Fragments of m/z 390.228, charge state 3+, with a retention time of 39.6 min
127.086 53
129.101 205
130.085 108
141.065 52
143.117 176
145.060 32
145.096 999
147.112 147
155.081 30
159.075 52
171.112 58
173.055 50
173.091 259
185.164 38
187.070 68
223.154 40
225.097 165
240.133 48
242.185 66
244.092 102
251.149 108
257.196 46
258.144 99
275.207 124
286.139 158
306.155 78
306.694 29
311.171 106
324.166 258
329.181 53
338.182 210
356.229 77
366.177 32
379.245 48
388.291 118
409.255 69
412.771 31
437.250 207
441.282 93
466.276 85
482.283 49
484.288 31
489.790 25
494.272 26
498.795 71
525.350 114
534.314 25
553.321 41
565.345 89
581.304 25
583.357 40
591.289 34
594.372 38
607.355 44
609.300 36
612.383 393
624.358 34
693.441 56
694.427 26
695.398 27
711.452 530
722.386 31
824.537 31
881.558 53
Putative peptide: TADGIVSHLKK
Confidence: near certain
Modifications: none | Matched intensity: 84% | Bond coverage: 10 of 10 | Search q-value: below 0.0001 | Protein match: Protein disulfide-isomerase A3 (Pdia3, P27773) | Protein's organism: Mus musculus | Residues whose order the peaks leave open: none
Peaks accounted for: {"y1-H2O": 129.101, "y1-NH3": 130.085, "int GI-CO": 143.117, "int DG-CO": 145.060, "a2": 145.096, "y1": 147.112, "b2-H2O": 155.081, "int AD-CO": 159.075, "int GI": 171.112, "int DG": 173.055, "b2": 173.091, "int AD": 187.070, "int HL-CO": 223.154, "int SH": 225.097, "int LK": 242.185, "int ADG": 244.092, "int HL": 251.149, "y2-H2O": 257.196, "y2": 275.207, "int DGI": 286.139, "int VSH-H2O": 306.155, "y5 2+": 306.694, "int VSH": 324.166, "int SHL": 338.182, "y6 2+": 356.229, "int HLK": 379.245, "y3": 388.291, "y7 2+": 412.771, "int IVSH": 437.250, "y8 2+": 441.282, "int SHLK": 466.276, "y9-H2O 2+": 489.790, "y9 2+": 498.795, "y4": 525.350, "y10 2+": 534.314, "y5-H2O": 594.372, "y5": 612.383, "y6-H2O": 693.441, "y6-NH3": 694.427, "y6": 711.452, "y7": 824.537, "y8": 881.558}

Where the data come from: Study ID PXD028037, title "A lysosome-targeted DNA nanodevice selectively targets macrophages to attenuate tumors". The sample material stems from Mus musculus. Digest: trypsin. Measured on Orbitrap Fusion Lumos (HCD).